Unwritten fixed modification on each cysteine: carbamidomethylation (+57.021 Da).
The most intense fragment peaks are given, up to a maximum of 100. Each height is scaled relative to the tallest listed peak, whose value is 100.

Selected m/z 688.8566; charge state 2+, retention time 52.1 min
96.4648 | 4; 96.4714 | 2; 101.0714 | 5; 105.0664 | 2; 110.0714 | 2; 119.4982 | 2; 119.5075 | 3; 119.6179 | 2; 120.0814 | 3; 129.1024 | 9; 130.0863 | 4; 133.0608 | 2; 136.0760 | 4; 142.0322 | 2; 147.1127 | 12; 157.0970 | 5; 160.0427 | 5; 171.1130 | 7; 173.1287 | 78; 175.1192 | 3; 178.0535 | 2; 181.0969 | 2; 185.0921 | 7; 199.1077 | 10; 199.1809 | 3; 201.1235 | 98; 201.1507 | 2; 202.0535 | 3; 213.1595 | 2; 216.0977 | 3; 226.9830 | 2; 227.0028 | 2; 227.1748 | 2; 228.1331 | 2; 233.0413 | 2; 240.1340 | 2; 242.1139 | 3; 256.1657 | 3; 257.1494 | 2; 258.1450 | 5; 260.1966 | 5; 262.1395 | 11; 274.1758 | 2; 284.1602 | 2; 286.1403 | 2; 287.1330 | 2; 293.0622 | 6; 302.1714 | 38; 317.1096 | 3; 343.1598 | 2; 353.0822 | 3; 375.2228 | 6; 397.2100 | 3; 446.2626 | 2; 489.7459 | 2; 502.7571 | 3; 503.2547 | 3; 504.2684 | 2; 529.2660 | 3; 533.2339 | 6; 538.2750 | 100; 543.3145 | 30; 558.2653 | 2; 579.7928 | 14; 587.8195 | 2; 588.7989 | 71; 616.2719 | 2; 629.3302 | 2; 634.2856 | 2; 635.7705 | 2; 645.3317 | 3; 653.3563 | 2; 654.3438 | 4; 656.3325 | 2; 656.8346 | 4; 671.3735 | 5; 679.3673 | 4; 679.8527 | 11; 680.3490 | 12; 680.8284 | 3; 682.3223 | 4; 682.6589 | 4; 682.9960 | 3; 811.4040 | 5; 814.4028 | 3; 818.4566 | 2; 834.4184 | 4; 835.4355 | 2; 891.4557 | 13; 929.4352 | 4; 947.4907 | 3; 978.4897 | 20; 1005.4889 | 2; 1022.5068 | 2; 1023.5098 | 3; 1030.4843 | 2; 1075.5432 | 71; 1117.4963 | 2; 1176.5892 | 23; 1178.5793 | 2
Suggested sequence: TVTPSGYQPALDK - very high
PTMs: none
Formula: C61H97N15O21
Calculated monoisotopic mass: 1375.6983 Da
From protein: Electron transfer flavoprotein-ubiquinone oxidoreductase (WBGene00092507, A0A2A6CDD8)
Taxon: Pristionchus pacificus
Order not fixed by the main ion series: T1-V2, G6-Y7
Peak assignments:
538.2750 y10(2+)
201.1235 b2
173.1287 a2
1075.5432 y10
588.7989 y11(2+)
302.1714 b3
543.3145 y5
1176.5892 y11
978.4897 y9
579.7928 y11-H2O(2+)
891.4557 y8
680.3490 p-NH3(2+)
147.1127 y1
262.1395 y2
679.8527 p-H2O(2+)
199.1077 internal TP
129.1024 y1-H2O
185.0921 internal PS
171.1130 internal TP-CO
533.2339 internal PSGYQ
375.2228 y3
671.3735 y6
101.0714 imm(Q)
157.0970 internal PS-CO
654.3438 y6-NH3
130.0863 y1-NH3
136.0760 imm(Y)
529.2660 y10-H2O(2+)
397.2100 internal PALD
242.1139 internal PSG
629.3302 y12-H2O(2+)
489.7459 y9(2+)
284.1602 b3-H2O
653.3563 y6-H2O
274.1758 a3
343.1598 internal TPSG
286.1403 internal TPS
446.2626 y4
181.0969 internal TP-H2O

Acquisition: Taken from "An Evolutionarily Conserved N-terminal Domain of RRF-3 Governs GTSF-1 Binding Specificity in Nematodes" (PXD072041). Organisms in this study: Caenorhabditis briggsae and Pristionchus pacificus. The sample: material: whole animals (gravid adults); genotype: wild type; treatment: IgG control (rabbit IgG); time: adult; extract: immunoprecipitation. Proteolytic enzyme: trypsin. Instrument and fragmentation method: Q Exactive Plus, HCD.